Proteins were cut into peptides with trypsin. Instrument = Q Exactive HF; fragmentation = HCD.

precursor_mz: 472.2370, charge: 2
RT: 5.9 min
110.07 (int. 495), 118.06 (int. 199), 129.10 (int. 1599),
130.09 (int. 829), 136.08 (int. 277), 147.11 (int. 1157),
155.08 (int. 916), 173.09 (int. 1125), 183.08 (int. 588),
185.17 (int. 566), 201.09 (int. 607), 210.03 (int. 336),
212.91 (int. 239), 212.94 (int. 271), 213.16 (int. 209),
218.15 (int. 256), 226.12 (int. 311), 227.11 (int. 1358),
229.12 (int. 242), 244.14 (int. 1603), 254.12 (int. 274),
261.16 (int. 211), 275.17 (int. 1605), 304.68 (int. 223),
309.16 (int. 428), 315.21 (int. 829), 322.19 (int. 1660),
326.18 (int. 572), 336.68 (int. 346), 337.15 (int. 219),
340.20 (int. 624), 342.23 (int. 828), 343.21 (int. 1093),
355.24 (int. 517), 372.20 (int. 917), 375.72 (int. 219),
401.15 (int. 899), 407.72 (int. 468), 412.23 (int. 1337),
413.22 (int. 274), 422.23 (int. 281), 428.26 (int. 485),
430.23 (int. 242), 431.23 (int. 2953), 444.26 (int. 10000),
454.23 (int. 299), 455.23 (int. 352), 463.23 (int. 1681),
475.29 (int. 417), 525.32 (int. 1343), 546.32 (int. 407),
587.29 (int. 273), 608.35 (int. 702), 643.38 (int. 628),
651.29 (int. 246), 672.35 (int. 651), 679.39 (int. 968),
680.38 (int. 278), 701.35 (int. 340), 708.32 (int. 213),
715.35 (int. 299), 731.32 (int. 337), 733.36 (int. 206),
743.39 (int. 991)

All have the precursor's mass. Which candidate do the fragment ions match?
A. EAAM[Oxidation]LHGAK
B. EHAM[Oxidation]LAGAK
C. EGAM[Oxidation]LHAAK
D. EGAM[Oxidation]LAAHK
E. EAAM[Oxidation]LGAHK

Answer: A
Counting the matched b and y ions gives 11 for A, 4 for B, 3 for C, 2 for D and 9 for E.

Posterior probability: 99%
Assignments:
imm. H 110.07
y1-18 129.10
y1-17 130.09
y1 147.11
a2 173.09
b2-18 183.08
b2 201.09
y2 218.15
b3-18 254.12
y3 275.17
y6-64^2 304.68
y6^2 336.68
y7-64^2 340.20
y7^2 372.20
y8-64^2 375.72
b4-18 401.15
y8^2 407.72
y4 412.23
precursor-18^2 463.23
y5 525.32
y6-64 608.35
b6-18 651.29
y6 672.35
y7-64 679.39
b7-18 708.32
b8-64 733.36
y7 743.39